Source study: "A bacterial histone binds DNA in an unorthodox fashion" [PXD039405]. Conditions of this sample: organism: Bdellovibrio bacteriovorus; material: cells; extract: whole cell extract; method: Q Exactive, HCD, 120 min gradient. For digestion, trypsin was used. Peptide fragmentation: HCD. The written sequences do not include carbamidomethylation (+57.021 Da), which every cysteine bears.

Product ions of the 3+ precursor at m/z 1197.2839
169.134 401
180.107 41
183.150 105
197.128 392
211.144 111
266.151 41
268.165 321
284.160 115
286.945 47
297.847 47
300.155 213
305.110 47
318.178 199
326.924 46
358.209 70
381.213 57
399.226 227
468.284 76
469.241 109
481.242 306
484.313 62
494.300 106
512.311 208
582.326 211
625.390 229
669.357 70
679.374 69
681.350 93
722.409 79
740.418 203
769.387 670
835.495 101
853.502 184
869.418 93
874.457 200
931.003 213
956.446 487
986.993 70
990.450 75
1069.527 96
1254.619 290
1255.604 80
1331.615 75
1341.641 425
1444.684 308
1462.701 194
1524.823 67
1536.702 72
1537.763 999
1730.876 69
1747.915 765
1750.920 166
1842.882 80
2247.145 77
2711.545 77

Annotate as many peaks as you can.
169.13 is int. PV-CO | 183.15 is int. LP-CO | 197.13 is int. PV | 211.14 is int. LP | 266.15 is int. SPV-H2O | 268.17 is int. PVA | 284.16 is int. SPV | 300.16 is b(3) | 318.18 is y(3) | 381.21 is b(4)-H2O | 399.23 is b(4) | 469.24 is int. PVSGQ | 481.24 is y(4) | 484.31 is a(5) | 494.30 is b(5)-H2O | 512.31 is b(5) | 582.33 is int. PVSGQI | 625.39 is b(6) | 681.35 is y(6) | 722.41 is b(7)-H2O | 740.42 is b(7) | 769.39 is y(15) 2+ | 835.50 is b(8)-H2O | 853.50 is b(8) | 869.42 is y(8) | 874.46 is y(17) 2+ | 931.00 is y(18) 2+ | 956.45 is y(9) | 1069.53 is y(10) | 1254.62 is y(12) | 1341.64 is y(13) | 1444.68 is b(13)-H2O | 1462.70 is b(13) | 1537.76 is y(15) | 1730.88 is y(33) 2+ | 1747.92 is y(17)

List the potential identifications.
EGLVILDIEDDYSPVALPLPVSGQISGMSLYGNK (confident, 99%)

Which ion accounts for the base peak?
m/z 1537.763 is assigned as y(15), that is, the last 15 residues (PVSGQISGMSLYGNK), charge 1+.

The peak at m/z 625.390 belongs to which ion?
m/z 625.390 is assigned as b(6), that is, the first 6 residues (EGLVIL), charge 1+.